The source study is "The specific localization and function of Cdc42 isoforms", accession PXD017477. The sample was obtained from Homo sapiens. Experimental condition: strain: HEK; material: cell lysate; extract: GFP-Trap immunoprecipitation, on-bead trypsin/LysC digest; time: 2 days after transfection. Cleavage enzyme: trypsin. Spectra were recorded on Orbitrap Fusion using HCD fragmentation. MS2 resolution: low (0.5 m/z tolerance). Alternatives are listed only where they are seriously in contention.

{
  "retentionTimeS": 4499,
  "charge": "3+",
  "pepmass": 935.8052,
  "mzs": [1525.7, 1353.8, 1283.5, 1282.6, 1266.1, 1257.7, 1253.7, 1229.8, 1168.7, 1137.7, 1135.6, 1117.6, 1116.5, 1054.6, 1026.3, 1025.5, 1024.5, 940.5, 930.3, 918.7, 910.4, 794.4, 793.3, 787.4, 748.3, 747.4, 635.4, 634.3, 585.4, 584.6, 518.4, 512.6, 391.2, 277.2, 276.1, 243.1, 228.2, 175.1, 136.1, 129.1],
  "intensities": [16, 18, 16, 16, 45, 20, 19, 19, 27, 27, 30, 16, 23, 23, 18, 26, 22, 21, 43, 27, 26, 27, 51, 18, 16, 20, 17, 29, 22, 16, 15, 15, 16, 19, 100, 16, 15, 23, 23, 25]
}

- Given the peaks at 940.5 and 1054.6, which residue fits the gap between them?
  The residue matching the gap of 114.1 is asparagine (N), residue mass 114.0.

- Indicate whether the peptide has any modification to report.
  No, there is none to report.

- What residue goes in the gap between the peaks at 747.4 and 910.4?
  Taking the difference yields 163.0, in agreement with tyrosine (Y), residue mass 163.1.

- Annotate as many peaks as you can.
  175.1 -> y1 +R, 276.1 -> y2 +T, 391.2 -> y3 +D, 634.3 -> y5 +KD, 747.4 -> y6 +I, 910.4 -> y7 +Y, 1024.5 -> y8 +N, 1137.7 -> y9 +I, 1353.8 -> y11 +TD, 518.4 -> b4, 793.3 -> b6 +FQ, 940.5 -> b7 +F, 1054.6 -> b8 +N, 1168.7 -> b9 +N, 1266.1 -> b21^2+, 1135.6 -> y19-H2O^2+, 129.1 -> a1, 1253.7 -> a10, 584.6 -> y15^3+ or b9^2+, 136.1 -> Y immonium, 794.4 -> b6 M+1

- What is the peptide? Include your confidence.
  * RLFTFQFNNLGNTDINYIKDDTR [99%]

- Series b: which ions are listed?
  b4, b6, b7, b8, b9 and b21.

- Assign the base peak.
  Peak at m/z 276.1, assigned y2: the last 2 residues (TR), charge 1+.